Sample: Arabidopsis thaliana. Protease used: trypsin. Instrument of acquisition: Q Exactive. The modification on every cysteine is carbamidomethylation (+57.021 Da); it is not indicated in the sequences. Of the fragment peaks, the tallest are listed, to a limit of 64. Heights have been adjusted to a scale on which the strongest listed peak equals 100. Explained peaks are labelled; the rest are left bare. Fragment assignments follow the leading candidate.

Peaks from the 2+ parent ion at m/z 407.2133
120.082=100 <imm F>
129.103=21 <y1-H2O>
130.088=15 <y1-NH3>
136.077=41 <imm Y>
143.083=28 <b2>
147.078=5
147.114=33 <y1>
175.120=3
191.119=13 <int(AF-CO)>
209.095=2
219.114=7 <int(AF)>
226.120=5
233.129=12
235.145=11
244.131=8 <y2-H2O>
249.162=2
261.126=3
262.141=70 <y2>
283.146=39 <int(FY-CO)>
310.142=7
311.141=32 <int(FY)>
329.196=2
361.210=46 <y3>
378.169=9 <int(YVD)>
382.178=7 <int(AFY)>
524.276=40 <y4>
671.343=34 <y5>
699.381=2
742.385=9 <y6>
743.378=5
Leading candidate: AAFYVDK
Confidence in the match: 0.99
Modifications: none; Calculated monoisotopic mass: 812.4069 Da; Bonds covered: 6 of 6